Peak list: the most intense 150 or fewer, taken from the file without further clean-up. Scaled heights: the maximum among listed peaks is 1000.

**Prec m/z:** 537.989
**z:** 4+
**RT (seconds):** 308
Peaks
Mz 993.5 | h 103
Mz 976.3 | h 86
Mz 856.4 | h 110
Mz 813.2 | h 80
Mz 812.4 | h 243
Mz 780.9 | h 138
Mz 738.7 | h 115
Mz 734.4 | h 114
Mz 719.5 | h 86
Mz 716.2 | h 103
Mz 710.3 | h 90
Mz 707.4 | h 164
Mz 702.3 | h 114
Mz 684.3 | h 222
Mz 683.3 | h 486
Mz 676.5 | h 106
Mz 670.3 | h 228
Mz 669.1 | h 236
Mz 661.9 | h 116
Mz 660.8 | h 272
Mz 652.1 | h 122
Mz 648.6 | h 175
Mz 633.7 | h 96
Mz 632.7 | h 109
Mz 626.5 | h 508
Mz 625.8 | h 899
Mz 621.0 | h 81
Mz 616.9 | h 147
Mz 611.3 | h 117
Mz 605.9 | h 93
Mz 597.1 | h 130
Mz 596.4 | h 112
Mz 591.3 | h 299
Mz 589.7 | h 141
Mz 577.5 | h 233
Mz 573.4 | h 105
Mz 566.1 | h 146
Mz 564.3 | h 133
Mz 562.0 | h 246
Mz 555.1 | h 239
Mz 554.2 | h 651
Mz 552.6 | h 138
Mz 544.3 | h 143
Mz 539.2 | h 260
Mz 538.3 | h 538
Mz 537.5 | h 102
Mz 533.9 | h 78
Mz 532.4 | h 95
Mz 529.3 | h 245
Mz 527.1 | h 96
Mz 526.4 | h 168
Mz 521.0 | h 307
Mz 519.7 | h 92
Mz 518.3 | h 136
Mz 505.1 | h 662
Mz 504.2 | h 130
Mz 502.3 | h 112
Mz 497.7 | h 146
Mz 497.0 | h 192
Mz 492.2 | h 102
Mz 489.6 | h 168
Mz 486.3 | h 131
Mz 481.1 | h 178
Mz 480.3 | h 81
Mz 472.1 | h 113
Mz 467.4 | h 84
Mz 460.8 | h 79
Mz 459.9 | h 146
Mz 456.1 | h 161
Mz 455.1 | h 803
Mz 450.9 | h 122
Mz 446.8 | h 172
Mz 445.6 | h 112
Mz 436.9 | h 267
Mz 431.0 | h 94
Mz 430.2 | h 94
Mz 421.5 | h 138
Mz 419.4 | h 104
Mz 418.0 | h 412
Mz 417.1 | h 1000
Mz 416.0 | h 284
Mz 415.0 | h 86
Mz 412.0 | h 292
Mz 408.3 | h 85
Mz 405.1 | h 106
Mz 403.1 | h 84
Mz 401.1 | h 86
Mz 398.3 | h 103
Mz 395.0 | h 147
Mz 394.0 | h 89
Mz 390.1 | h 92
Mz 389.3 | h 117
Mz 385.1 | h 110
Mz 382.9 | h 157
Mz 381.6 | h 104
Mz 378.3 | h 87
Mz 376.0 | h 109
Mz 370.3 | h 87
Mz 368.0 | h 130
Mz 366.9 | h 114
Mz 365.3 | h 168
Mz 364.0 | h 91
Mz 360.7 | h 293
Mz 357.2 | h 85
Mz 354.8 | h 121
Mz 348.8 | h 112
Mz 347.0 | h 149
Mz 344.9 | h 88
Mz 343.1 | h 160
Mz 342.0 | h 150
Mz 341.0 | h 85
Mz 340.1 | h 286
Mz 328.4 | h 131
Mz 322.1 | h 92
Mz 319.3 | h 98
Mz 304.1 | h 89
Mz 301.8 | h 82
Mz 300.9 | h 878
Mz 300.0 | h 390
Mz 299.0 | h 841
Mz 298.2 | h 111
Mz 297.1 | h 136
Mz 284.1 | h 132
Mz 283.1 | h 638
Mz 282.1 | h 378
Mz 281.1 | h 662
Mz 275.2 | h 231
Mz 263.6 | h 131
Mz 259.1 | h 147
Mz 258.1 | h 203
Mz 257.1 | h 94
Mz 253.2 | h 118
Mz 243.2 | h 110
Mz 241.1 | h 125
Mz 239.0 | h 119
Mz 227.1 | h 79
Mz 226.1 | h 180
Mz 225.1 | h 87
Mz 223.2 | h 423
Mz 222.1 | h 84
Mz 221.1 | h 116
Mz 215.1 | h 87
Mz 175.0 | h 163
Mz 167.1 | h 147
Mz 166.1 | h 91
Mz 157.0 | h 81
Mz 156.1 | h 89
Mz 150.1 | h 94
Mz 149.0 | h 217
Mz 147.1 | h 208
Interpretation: SDHDVEESPC[+57.0215]HHQTTNKK (0.99)
Mods: carbamidomethylation on C10
Matched intensity: 18%
Cleavages seen: 12 of 17
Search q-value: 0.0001
Interpreted peaks:
m/z 147.1: y1 +K
m/z 275.2: y2 +K
m/z 389.3: y3 +N
m/z 591.3: y5 +TT
m/z 856.4: y7 +HQ
m/z 993.5: y8 +H
m/z 577.5: y9 2+ +C[+57.0215]
m/z 625.8: y10 2+ +P
m/z 340.1: b3 +SDH
m/z 455.1: b4 +D
m/z 554.2: b5 +V
m/z 683.3: b6 +E
m/z 533.9: p-H2O 4+
m/z 456.1: b4 isotope
m/z 555.1: b5 isotope
m/z 684.3: b6 isotope

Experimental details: Species: Homo sapiens. Conditions of this sample: strain: iPSC-derived neural progenitor line GM8330-8; material: nuclear fraction; treatment: CHD8 immunoprecipitation (antibody NB100-60418, C-terminal); extract: co-immunoprecipitate, in-gel trypsin digest. Enzyme: trypsin. Fragmentation: HCD; instrument: Orbitrap Fusion. Fragment tolerance: 0.5 m/z.